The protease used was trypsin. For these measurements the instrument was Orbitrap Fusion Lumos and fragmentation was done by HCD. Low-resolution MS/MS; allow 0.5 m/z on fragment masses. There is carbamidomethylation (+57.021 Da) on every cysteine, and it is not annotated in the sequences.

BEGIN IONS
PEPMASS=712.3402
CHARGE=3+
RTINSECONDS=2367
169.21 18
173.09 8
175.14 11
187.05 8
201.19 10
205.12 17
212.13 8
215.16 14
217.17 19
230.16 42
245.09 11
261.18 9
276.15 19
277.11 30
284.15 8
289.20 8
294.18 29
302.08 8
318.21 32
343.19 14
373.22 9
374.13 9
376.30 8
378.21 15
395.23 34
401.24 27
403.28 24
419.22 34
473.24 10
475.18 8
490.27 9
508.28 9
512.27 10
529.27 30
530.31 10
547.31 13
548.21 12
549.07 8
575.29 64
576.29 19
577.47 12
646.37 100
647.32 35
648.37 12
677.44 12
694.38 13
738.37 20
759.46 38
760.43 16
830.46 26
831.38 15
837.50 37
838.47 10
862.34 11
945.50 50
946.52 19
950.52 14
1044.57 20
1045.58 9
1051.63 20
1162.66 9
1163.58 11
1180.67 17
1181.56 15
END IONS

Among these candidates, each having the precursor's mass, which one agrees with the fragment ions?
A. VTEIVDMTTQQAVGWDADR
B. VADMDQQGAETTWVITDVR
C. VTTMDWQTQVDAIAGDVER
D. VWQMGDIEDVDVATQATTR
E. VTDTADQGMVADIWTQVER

Answer: C, VTTMDWQTQVDAIAGDVER. Compare the matched b and y ions: 2 for A, 5 for B, 13 for C, 5 for D and 3 for E.

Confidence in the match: near certain, 99%
What each peak is:
173.09,a2
175.14,y1
201.19,b2
284.15,b3-H2O
302.08,b3
403.28,y3
473.24,y9^2+
575.29,y5
576.29,y5 isotope
646.37,y6
647.32,y6 isotope
759.46,y7
760.43,y7 isotope
830.46,y8
831.38,y8 isotope
862.34,b7
945.50,y9
946.52,y9 isotope
1044.57,y10
1045.58,y10 isotope